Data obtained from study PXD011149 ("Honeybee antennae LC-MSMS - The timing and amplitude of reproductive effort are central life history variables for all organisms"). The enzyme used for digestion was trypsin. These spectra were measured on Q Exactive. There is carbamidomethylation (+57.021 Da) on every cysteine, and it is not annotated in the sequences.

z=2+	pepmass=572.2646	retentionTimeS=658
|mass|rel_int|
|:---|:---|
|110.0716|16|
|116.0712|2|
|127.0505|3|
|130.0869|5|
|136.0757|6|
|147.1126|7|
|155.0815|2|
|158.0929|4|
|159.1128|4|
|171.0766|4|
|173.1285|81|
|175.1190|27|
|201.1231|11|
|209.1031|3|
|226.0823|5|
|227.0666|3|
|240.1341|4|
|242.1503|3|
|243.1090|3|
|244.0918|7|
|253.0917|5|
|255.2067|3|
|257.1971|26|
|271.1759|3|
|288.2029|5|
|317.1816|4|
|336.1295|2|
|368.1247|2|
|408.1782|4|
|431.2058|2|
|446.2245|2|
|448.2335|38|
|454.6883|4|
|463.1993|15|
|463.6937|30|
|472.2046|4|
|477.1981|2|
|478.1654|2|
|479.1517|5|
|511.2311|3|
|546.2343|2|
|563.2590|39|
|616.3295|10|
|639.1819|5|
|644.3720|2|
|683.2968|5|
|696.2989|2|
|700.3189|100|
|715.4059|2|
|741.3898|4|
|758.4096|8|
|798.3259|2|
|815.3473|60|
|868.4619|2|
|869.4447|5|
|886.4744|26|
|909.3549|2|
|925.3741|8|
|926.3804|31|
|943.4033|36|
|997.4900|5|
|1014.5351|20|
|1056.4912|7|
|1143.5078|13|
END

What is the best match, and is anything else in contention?
SLQDHDCIR (99%)

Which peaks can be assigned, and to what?
m/z 700.3189: y5
m/z 173.1285: a2
m/z 815.3473: y6
m/z 563.2590: y4
m/z 448.2335: y3
m/z 943.4033: y7
m/z 926.3804: y7-NH3
m/z 463.6937: y7-NH3++
m/z 175.1190: y1
m/z 110.0716: imm. H
m/z 463.1993: y7-H2O++
m/z 201.1231: b2
m/z 1056.4912: y8
m/z 244.0918: int QD
m/z 288.2029: y2
m/z 253.0917: int DH
m/z 683.2968: y5-NH3
m/z 408.1782: y6++
m/z 472.2046: y7++
m/z 158.0929: y1-NH3
m/z 271.1759: y2-NH3
m/z 242.1503: int LQ
m/z 798.3259: y6-NH3
m/z 696.2989: b6
m/z 546.2343: y4-NH3
m/z 431.2058: y3-NH3

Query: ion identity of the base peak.
m/z 700.3189 is y5: the last 5 residues (HDCIR), charge 1+.